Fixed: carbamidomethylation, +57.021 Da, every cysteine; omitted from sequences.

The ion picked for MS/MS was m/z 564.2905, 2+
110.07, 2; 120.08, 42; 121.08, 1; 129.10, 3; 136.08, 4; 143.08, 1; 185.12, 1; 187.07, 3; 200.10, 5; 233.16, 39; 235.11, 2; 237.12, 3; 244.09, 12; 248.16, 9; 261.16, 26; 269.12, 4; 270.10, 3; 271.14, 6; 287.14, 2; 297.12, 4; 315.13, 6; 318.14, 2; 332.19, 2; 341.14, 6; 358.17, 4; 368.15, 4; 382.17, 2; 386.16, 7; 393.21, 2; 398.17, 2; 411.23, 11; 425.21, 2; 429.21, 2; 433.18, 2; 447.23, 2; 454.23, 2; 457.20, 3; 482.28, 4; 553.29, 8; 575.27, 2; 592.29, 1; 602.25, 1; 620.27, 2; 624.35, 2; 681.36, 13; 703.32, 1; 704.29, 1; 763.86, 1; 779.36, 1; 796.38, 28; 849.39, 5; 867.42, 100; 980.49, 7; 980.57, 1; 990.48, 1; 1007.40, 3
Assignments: 867.42 is y9, 120.08 is F immonium, 233.16 is a2, 796.38 is y8, 261.16 is b2, 681.36 is y7, 244.09 is ADG internal, 411.23 is y3, 248.16 is y2, 553.29 is y5, 980.49 is y10, 315.13 is ADGA internal, 271.14 is GAAA internal, 849.39 is y9-H2O, 200.10 is GAA internal, 136.08 is Y immonium, 332.19 is b3, 393.21 is y3-H2O, 624.35 is y6, 429.21 is b4-H2O, 447.23 is b4, 235.11 is AY internal, 425.21 is y9-H2O^2+, 779.36 is y8-NH3
Call: FLADGAAAYTK 0.99
Calculated monoisotopic mass: 1126.5659 Da; Mass error: +0.5 ppm; Intensity explained: 80%; Backbone bonds with an ion: 8 of 10; Neutral mass: 1126.566 Da; Order taken from the database: T10-K11

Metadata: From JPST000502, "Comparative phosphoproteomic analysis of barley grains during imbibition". Recorded for this sample: organism: Hordeum vulgare; strain: Golden Promise; material: embryo; extract: phosphopeptide enrichment (HAMMOC, titania). Peptides were produced with trypsin as the protease. What were the spectra measured on? TripleTOF 5600.